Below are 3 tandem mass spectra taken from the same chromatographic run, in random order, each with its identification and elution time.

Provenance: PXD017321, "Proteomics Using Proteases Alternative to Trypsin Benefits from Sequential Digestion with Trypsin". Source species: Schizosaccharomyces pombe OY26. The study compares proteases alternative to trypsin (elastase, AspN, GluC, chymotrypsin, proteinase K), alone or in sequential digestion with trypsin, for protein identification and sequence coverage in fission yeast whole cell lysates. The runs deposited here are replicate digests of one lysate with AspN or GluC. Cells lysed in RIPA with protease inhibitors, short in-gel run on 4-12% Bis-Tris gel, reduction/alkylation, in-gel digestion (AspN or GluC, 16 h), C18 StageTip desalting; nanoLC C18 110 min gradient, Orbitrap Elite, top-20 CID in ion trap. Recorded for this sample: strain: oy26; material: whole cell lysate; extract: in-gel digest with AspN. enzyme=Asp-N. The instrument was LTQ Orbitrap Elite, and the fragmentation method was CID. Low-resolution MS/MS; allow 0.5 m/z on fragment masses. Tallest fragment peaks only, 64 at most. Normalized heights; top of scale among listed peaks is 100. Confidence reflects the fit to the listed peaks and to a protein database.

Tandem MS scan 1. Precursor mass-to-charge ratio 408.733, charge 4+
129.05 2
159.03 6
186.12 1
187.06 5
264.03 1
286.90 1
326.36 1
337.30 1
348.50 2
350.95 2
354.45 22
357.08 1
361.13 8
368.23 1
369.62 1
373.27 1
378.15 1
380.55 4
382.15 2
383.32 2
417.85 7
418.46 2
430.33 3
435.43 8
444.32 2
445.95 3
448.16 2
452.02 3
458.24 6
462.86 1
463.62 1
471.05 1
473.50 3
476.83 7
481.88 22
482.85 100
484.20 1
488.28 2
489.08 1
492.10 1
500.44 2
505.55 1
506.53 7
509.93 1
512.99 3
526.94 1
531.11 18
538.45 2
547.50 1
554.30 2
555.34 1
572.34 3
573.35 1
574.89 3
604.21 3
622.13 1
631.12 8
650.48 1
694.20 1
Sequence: DAGKLSPEGYRVLVK [99%]
Matched peaks: a2 159.03, b2 187.06, y9^3 354.45, y7^2 417.85, y4 458.24, y9^2 531.11, b6-H2O 554.30, b6 572.34, b6+i 573.35, y11^2 631.12
tR = 62.6 min

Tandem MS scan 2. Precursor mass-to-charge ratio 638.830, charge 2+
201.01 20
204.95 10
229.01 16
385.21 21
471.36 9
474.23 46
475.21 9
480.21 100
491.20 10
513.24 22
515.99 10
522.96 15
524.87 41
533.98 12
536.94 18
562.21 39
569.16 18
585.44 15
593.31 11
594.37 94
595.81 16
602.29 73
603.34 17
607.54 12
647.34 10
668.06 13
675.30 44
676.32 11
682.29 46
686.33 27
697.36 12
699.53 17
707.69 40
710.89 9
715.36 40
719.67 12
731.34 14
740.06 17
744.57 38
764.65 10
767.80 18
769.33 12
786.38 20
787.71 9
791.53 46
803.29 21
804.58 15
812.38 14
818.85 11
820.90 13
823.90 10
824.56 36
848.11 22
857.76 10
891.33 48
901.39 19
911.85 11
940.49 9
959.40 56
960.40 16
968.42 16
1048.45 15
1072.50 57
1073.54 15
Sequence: DIFDAIQRLDA [99%]
Matched peaks: a2 201.01, y2 204.95, b2 229.01, y4 474.23, y4+i 475.21, b8^2 480.21, b4 491.20, y9^2 524.87, b5 562.21, b10^2 594.37, y5 602.29, y5+i 603.34, b6 675.30, b6+i 676.32, y6-H2O 697.36, y6 715.36, y7-NH3 769.33, y7 786.38, b7 803.29, y8 901.39, b8 959.40, b8+i 960.40, y9 1048.45, b9 1072.50, b9+i 1073.54
tR = 120.0 min

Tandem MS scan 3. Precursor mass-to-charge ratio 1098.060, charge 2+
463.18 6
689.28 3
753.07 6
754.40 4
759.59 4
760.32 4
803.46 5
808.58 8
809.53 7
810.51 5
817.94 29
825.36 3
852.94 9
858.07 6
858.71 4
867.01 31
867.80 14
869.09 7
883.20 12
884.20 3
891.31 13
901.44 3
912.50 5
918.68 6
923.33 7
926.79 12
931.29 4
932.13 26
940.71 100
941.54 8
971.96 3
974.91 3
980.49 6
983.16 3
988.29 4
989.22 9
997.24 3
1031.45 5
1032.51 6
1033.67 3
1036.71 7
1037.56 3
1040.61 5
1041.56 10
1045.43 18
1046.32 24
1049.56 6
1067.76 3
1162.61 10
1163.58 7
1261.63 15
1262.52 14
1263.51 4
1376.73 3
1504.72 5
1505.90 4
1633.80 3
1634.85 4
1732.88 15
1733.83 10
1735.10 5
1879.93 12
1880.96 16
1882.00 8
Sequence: DSKYYVRHLVNEEVFPLS [99%]
Matched peaks: y4 463.18, b13-H2O^2 808.58, b14^2 867.01, b7 912.50, b15^2 940.71, b16^2 989.22, y16^2 997.24, b8-H2O 1031.45, b8-NH3 1032.51, y17^2 1040.61, b17^2 1045.43, b8 1049.56, b9 1162.61, b9+i 1163.58, b10 1261.63, b10+i 1262.52, b12 1504.72, b12+i 1505.90, b13 1633.80, b13+i 1634.85, b14 1732.88, b14+i 1733.83, b15 1879.93, b15+i 1880.96
tR = 88.2 min